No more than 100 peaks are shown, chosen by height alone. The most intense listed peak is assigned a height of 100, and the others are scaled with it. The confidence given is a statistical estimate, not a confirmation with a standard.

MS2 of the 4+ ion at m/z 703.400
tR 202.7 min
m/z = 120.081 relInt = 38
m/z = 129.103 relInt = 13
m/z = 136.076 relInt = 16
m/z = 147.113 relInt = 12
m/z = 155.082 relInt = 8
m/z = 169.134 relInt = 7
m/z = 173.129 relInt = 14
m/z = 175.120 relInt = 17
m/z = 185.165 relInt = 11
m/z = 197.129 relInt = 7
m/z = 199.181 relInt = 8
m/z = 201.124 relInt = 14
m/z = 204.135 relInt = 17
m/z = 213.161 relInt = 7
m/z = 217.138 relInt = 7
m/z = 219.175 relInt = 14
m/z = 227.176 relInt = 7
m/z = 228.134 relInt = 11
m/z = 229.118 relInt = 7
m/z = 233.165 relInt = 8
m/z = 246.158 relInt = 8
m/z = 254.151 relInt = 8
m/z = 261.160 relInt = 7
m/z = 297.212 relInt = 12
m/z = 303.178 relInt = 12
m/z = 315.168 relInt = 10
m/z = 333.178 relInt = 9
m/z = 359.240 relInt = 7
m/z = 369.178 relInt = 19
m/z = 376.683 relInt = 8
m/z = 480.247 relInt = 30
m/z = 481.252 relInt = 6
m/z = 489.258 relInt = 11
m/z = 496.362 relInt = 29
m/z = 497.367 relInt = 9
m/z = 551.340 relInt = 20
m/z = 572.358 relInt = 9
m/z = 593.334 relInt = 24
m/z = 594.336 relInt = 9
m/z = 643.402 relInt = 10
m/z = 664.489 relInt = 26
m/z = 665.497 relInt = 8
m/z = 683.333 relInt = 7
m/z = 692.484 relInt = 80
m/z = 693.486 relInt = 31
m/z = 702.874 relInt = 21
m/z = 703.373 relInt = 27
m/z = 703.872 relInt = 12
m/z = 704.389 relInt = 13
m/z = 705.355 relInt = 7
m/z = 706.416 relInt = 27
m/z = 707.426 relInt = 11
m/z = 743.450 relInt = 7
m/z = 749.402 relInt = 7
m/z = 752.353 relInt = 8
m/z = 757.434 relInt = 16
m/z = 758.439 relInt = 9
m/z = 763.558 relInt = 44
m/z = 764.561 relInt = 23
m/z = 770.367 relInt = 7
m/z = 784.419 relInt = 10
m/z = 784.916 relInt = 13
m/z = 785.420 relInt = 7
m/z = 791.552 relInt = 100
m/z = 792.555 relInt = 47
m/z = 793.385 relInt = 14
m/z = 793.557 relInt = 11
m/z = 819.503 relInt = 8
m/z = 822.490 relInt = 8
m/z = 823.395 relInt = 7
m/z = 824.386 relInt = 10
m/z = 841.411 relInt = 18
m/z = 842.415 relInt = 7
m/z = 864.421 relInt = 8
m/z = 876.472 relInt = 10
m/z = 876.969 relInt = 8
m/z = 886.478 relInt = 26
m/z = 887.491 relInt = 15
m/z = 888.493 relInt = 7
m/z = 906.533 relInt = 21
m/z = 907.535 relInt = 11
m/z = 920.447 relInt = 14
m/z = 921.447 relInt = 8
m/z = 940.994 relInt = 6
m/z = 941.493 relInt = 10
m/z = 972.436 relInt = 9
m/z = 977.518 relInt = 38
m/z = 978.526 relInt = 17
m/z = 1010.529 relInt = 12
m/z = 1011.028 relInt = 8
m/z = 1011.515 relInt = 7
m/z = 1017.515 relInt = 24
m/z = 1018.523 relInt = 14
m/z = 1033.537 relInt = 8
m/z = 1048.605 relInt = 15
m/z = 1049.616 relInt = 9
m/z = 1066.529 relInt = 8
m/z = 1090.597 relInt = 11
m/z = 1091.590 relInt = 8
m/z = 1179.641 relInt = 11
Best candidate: RLLIPVVPGVDSLNSAMAASILLFEGK
P(correct): 0.99
PTMs: none
Theoretical neutral mass: 2809.5776 Da
Protein match: rRNA methyltransferase 3, mitochondrial (MRM3, Q9HC36)
Protein positions: 377-403
Measured neutral mass: 2809.571 Da
Marked peaks: b7 (791.552), b6 (692.484), b7 iso1 (792.555), a7 (763.558), F immonium (120.081), b6 iso1 (693.486), y4 (480.247), b4 (496.362), y6 (706.416), a6 (664.489), y5 (593.334), a7 iso1 (764.561), y8 (906.533), internal PGVD (369.178), y2 (204.135), y10 (1048.605), y1-H2O (129.103), y1 (147.113), y20++ (1010.529), b5++ (297.212), y6 iso1 (707.426), y11 (1179.641), y8 iso1 (907.535), b7 iso2 (793.557), y3-H2O (315.168), b4 iso1 (497.367), y5 iso1 (594.336), y3 (333.178), y10 iso1 (1049.616), a6 iso1 (665.497), y7 (819.503), internal VPG (254.151), y20++ iso1 (1011.028), y4 iso1 (481.252)

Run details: The material is from Homo sapiens. Experimental condition: run type: fraction series; strain: HEK293; material: cells; dose: 250 µg peptide; fraction: 04. Protease used: trypsin. The experiment used HCD for fragmentation.